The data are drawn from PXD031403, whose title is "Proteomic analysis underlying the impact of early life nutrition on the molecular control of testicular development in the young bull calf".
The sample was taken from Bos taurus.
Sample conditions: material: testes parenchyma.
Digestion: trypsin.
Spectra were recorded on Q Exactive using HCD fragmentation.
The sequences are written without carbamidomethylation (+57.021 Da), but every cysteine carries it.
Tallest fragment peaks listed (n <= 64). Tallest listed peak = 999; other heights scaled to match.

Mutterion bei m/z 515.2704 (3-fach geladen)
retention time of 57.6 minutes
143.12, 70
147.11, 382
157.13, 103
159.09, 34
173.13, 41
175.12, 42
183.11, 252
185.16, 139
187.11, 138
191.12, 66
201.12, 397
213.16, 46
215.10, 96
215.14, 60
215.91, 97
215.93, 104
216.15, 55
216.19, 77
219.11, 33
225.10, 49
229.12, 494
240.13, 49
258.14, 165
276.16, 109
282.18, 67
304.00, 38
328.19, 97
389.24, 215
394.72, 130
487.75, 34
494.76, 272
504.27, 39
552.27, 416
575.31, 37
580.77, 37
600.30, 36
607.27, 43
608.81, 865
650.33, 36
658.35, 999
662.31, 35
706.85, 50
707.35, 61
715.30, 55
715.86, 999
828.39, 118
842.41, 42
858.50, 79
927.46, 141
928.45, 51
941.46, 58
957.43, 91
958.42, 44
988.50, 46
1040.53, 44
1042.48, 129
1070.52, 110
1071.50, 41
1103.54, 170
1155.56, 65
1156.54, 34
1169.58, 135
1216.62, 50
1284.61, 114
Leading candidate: LDVLDQERADLEK
Confidence in the match: high
Alternative assignments: -
Modified residues: none; Molecular formula: C65H110N18O25; Explained intensity: 69%; Protein match: Spectrin alpha chain, non-erythrocytic 1 (SPTAN1, A0A3Q1N827); Location: 1420-1432; Residues the ladder does not order: Q6-R8
Explained peaks:
143.12, 70 (n/a)
147.11, 382 (y1)
157.13, 103 (n/a)
159.09, 34 (n/a)
173.13, 41 (n/a)
175.12, 42 (n/a)
183.11, 252 (n/a)
185.16, 139 (VL-CO internal)
187.11, 138 (DV-CO internal)
191.12, 66 (n/a)
201.12, 397 (a2)
213.16, 46 (VL internal)
215.10, 96 (DV internal)
215.14, 60 (n/a)
215.91, 97 (n/a)
215.93, 104 (n/a)
216.15, 55 (n/a)
216.19, 77 (n/a)
219.11, 33 (n/a)
225.10, 49 (n/a)
229.12, 494 (b2)
240.13, 49 (n/a)
258.14, 165 (y2-H2O)
276.16, 109 (y2)
282.18, 67 (n/a)
304.00, 38 (n/a)
328.19, 97 (b3)
389.24, 215 (y3)
394.72, 130 (n/a)
487.75, 34 (n/a)
494.76, 272 (y8++)
504.27, 39 (y4)
552.27, 416 (y9++)
575.31, 37 (y5)
580.77, 37 (n/a)
600.30, 36 (y10-NH3++)
607.27, 43 (n/a)
608.81, 865 (y10++)
650.33, 36 (n/a)
658.35, 999 (y11++)
662.31, 35 (n/a)
706.85, 50 (y12-H2O++)
707.35, 61 (y12-NH3++)
715.30, 55 (n/a)
715.86, 999 (y12++)
828.39, 118 (n/a)
842.41, 42 (n/a)
858.50, 79 (n/a)
927.46, 141 (n/a)
928.45, 51 (n/a)
941.46, 58 (n/a)
957.43, 91 (n/a)
958.42, 44 (n/a)
988.50, 46 (y8)
1040.53, 44 (n/a)
1042.48, 129 (n/a)
1070.52, 110 (n/a)
1071.50, 41 (n/a)
1103.54, 170 (y9)
1155.56, 65 (b10)
1156.54, 34 (n/a)
1169.58, 135 (n/a)
1216.62, 50 (y10)
1284.61, 114 (n/a)